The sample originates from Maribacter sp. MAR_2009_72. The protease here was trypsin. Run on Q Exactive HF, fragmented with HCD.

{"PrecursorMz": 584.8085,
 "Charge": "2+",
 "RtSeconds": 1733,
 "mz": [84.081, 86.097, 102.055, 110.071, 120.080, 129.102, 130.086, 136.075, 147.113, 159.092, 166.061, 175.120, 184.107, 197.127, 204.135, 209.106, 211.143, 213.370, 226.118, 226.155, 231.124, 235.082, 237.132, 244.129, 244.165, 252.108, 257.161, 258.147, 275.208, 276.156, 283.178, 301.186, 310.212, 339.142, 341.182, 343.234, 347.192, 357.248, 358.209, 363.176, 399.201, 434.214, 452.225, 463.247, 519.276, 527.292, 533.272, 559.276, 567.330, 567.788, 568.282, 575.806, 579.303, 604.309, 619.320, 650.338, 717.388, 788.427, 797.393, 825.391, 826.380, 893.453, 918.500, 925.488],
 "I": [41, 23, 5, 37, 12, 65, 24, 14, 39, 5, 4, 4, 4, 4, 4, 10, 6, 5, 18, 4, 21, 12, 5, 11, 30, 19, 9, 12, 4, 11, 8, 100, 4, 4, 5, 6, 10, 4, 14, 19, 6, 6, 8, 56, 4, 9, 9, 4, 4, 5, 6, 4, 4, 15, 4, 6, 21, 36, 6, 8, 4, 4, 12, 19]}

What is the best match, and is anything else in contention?
#1 DKHAIAWAEK	secure, 99%

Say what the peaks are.
m/z 84.081: Imm-K-NH3
m/z 86.097: Imm-L/I
m/z 102.055: Imm-E
m/z 110.071: Imm-H
m/z 129.102: y1-H2O
m/z 130.086: y1-NH3
m/z 147.113: y1
m/z 159.092: Imm-W
m/z 226.118: b2-H2O
m/z 244.129: b2
m/z 258.147: y2-H2O
m/z 276.156: y2
m/z 347.192: y3
m/z 363.176: b3-H2O
m/z 434.214: b4-H2O
m/z 452.225: b4
m/z 463.247: y8++
m/z 527.292: y9++
m/z 533.272: y4
m/z 575.806: precursor-H2O++
m/z 604.309: y5
m/z 619.320: b6-NH3
m/z 717.388: y6
m/z 788.427: y7
m/z 893.453: b8
m/z 925.488: y8

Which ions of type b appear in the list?
b2, b4 and b8.

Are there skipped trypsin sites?
Cleavage was missed after K2, for a total of 1.

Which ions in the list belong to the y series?
y1, y2, y3, y4, y5, y6, y7, y8 and y9.

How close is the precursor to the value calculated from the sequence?
Expected m/z 584.8091; deviation -1.0 ppm.